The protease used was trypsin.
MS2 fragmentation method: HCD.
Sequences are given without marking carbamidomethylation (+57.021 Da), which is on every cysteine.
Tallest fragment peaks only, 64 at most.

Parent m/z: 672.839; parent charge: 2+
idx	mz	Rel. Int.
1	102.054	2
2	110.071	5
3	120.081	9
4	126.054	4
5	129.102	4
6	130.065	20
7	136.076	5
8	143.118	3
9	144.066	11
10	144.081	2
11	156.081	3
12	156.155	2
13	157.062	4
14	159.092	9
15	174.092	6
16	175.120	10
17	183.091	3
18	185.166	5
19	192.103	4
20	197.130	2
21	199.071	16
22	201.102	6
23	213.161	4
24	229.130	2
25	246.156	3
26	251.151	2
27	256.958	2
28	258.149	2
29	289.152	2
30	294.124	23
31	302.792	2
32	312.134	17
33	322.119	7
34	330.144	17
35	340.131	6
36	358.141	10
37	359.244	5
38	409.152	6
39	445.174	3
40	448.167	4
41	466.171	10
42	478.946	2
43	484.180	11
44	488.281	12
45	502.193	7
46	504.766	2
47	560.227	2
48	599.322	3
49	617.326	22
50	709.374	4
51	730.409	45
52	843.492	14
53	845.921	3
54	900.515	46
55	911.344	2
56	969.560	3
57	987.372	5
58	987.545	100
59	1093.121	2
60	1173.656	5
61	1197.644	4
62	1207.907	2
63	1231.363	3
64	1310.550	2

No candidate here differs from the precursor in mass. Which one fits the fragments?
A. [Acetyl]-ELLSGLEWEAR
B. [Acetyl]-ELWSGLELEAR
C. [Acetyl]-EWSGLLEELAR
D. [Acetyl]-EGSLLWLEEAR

Answer: C, [Acetyl]-EWSGLLEELAR.

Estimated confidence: confident, 99%
Peak labels: 175.120 [y_1 +R], 246.156 [y_2 +A], 359.244 [y_3 +L], 488.281 [y_4 +E], 617.326 [y_5 +E], 730.409 [y_6 +L], 843.492 [y_7 +L], 900.515 [y_8 +G], 987.545 [y_9 +S], 358.141 [b_2 +[Acetyl]-EW], 445.174 [b_3 +S], 502.193 [b_4 +G], 229.130 [y_2-NH3], 599.322 [y_5-H2O], 340.131 [b_2-H2O], 484.180 [b_4-H2O], 144.066 [a_1], 330.144 [a_2], 102.054 [immonium E], 159.092 [immonium W]